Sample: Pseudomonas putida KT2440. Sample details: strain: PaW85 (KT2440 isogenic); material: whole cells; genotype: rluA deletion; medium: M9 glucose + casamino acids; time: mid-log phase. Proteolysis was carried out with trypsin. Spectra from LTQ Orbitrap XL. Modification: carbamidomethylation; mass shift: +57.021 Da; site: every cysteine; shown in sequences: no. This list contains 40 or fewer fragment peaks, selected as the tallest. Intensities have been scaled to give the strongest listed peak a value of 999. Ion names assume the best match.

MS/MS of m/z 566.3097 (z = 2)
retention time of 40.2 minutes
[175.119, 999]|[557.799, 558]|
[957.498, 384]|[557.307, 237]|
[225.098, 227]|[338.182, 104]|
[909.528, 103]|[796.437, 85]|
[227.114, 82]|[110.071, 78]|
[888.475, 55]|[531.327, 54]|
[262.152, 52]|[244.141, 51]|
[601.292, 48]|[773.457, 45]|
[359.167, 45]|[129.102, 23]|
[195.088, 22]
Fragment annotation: 175.119 [y(1)]; 557.799 [prec-NH3++]; 957.498 [b(8)]; 557.307 [prec-H2O++]; 227.114 [b(2)-NH3]; 888.475 [y(7)]; 531.327 [y(4)]; 244.141 [b(2)]; 601.292 [b(5)]; 773.457 [y(6)]; 359.167 [b(3)]
Match: SRDLEKLDR
Confidence: 99%
Modified residues: none | Formula: C46H82N16O17 | Precursor error: +0.4 ppm | Intensity explained: 79% | Bond coverage: 4 of 8 | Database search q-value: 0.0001 | Species: Pseudomonas putida